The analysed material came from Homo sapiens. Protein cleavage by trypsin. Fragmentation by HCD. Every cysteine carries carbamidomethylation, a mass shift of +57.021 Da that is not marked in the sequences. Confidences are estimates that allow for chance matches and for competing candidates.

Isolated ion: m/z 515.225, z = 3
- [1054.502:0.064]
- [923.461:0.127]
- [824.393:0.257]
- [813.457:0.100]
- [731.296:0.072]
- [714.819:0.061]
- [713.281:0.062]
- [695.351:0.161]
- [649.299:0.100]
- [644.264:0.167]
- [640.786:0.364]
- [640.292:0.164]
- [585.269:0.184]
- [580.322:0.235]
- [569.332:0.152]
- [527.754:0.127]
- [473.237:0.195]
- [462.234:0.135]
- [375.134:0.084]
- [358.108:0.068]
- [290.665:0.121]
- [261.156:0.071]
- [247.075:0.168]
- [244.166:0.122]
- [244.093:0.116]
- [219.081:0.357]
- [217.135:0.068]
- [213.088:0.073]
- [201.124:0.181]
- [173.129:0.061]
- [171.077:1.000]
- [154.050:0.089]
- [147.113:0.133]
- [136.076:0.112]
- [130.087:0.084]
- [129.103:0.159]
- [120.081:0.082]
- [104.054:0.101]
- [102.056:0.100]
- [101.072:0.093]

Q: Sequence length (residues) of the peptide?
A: Number of residues: 12.

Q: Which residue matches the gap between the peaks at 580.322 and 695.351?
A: The gap comes to 115.029. The residue that fits is aspartate (D), residue mass 115.027.

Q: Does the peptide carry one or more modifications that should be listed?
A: Yes, specifically deamidation on N1.

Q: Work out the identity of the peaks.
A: 101.072 [Q immonium], 102.056 [E immonium], 104.054 [M immonium], 129.103 [y1-H2O], 130.087 [y1-NH3], 136.076 [Y immonium], 147.113 [y1], 219.081 [a2], 244.093 [internal QD], 247.075 [b2], 261.156 [y2], 290.665 [y4 2+], 358.108 [b3-NH3], 375.134 [b3], 462.234 [y7 2+], 527.754 [y8 2+], 580.322 [y4], 585.269 [y9 2+], 640.292 [y10-H2O 2+], 640.786 [y10-NH3 2+], 649.299 [y10 2+], 695.351 [y5], 714.819 [y11 2+], 824.393 [y6], 923.461 [y7], 1054.502 [y8]

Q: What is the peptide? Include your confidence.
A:
  N(deam)MQDMVEDYRNK (99%)
Probable co-eluting peptide: RDENESPFPDIPK/3 at m/z 515.26, with 244.166 [y2], 569.332 [y5], 644.264 [b5], 731.296 [b6], 813.457 [y7]